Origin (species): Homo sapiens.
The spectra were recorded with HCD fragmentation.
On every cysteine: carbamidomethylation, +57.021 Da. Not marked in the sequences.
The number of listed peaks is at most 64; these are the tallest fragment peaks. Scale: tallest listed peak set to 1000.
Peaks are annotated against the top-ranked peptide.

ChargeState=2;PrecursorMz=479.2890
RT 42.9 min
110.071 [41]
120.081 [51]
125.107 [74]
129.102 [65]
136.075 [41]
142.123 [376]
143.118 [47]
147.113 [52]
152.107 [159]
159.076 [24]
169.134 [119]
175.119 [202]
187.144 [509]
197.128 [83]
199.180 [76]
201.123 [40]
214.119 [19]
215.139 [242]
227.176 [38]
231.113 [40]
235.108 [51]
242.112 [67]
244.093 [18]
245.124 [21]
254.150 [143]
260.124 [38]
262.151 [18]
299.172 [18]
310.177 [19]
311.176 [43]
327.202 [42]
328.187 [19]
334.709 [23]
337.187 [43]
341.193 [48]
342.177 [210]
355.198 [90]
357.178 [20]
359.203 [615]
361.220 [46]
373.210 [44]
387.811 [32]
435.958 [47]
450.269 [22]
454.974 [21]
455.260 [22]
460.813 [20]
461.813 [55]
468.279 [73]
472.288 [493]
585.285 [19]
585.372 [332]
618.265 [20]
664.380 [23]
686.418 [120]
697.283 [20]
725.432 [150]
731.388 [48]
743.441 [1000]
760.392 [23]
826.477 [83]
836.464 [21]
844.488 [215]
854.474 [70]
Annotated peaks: 175.119 [y1 +R] | 262.151 [y2 +S] | 359.203 [y3 +P] | 472.288 [y4 +L] | 585.372 [y5 +L] | 686.418 [y6 +T] | 743.441 [y7 +G] | 844.488 [y8 +T] | 215.139 [b2 +LT] | 373.210 [b4 +GT] | 245.124 [y2-NH3] | 341.193 [y3-H2O] | 342.177 [y3-NH3] | 455.260 [y4-NH3] | 334.709 [y6-H2O^2] | 725.432 [y7-H2O] | 826.477 [y8-H2O] | 197.128 [b2-H2O] | 254.150 [b3-H2O] | 355.198 [b4-H2O] | 468.279 [b5-H2O] | 187.144 [a2] | 159.076 [internal TG] | 199.180 [internal LL-CO] | 227.176 [internal LL] | 242.112 [internal TGT-H2O] | 260.124 [internal TGT]
Ranked matches:
#1 LTGTLLPSR (near certain, 99%)
Modifications: none | Elemental formula: C42H76N12O13 | Calculated mass: 956.5655 Da | Precursor error: -2.1 ppm | Share of listed intensity explained: 73% | Bonds covered: 8 of 8 | Species: Homo sapiens | Order taken from the database: none